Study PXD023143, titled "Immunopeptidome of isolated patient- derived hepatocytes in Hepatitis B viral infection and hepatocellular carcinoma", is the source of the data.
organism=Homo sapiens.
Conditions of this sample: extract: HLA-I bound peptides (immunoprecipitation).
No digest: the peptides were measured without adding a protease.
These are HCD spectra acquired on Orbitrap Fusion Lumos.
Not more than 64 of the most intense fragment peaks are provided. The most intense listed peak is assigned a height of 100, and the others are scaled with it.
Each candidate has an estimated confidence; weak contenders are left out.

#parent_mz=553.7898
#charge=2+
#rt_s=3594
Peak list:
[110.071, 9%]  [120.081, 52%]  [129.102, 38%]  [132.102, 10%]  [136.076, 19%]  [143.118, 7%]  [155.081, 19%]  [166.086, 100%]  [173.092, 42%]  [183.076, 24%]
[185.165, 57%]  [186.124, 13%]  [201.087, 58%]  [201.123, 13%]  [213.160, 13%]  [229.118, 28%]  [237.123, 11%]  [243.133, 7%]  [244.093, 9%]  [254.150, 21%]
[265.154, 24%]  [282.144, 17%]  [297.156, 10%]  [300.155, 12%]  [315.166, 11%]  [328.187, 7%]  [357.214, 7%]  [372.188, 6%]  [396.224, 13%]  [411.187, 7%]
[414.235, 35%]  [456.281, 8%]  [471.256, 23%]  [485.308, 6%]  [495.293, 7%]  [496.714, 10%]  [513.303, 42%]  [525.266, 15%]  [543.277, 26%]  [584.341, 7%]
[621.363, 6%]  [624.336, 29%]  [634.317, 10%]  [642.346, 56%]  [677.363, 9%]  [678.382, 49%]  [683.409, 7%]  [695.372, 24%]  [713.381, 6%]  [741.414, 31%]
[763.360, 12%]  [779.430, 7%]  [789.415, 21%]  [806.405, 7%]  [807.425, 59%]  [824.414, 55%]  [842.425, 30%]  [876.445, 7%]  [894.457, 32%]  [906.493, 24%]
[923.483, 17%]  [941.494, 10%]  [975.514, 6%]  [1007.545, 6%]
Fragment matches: 166.086 is y1 +F | 265.154 is y2 +V | 621.363 is y5 +KVE | 678.382 is y6 +G | 807.425 is y7 +E | 906.493 is y8 +V | 201.087 is b2 +EA | 300.155 is b3 +V | 713.381 is b7 | 842.425 is b8 +E | 941.494 is b9 +V | 789.415 is y7-H2O | 183.076 is b2-H2O | 282.144 is b3-H2O | 411.187 is b4-H2O | 695.372 is b7-H2O | 824.414 is b8-H2O | 923.483 is b9-H2O | 173.092 is a2 | 186.124 is internal GK | 201.123 is internal VE-CO | 229.118 is internal VE | 297.156 is internal EGK-H2O | 315.166 is internal EGK | 328.187 is internal VEV | 357.214 is internal KVE | 414.235 is internal VEGK | 456.281 is internal KVEV | 120.081 is imm(F)
Top candidate: EAVEGKVEVF 99%
Modified residues: none
Molecular formula: C50H79N11O17
Share of listed intensity explained: 56%
Species: Homo sapiens
Observed mass: 1105.565 Da
Stretches of unproven order: E1-A2, K6-V7